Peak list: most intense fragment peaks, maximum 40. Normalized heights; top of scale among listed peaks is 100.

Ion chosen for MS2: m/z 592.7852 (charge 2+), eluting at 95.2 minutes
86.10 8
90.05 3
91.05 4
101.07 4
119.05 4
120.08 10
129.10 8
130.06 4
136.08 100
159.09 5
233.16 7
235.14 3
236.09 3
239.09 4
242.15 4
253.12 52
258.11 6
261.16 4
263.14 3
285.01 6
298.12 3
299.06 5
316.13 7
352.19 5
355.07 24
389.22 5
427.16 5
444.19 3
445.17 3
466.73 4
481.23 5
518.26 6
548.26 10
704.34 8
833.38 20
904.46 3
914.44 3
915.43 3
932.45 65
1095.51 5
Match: FLQEWEVYA
Certainty: almost certain, 99%
Precursor error: +0.7 ppm; Intensity explained: 82%; Backbone bonds with an ion: 7 of 8; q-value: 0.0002; Protein match: Succinate dehydrogenase assembly factor 3, mitochondrial (SDHAF3, Q9NRP4); Residues: 53-61; Organism: Homo sapiens; Precursor neutral mass: 1183.556 Da; Residues whose order the peaks leave open: F1-L2
Fragment assignments:
86.10 8 imm(L/I)
90.05 3 y1
91.05 4 ?
101.07 4 imm(Q)
119.05 4 ?
120.08 10 imm(F)
129.10 8 ?
130.06 4 ?
136.08 100 imm(Y)
159.09 5 imm(W)
233.16 7 a2
235.14 3 int(VY-CO)
236.09 3 ?
239.09 4 ?
242.15 4 int(LQ)
253.12 52 y2
258.11 6 int(QE)
261.16 4 b2
263.14 3 int(VY)
285.01 6 ?
298.12 3 int(EW-H2O)
299.06 5 ?
316.13 7 int(EW)
352.19 5 y3
355.07 24 ?
389.22 5 b3
427.16 5 int(EWE-H2O)
444.19 3 int(QEW)
445.17 3 int(EWE)
466.73 4 ?
481.23 5 y4
518.26 6 b4
548.26 10 ?
704.34 8 b5
833.38 20 b6
904.46 3 a7
914.44 3 b7-H2O
915.43 3 b7-NH3
932.45 65 b7
1095.51 5 b8

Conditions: The sample derives from Homo sapiens. Sample conditions: run type: fraction series; strain: SK-N-MC expressing HLA-A*02:01; material: cells; health: Ewing sarcoma; treatment: interferon gamma; dose: 100 IU/mL; time: 24 h; extract: HLA class I peptides (bb7.2 immunoprecipitation); fraction: 9. The peptides were measured without protease digestion. These are HCD spectra acquired on Orbitrap Fusion.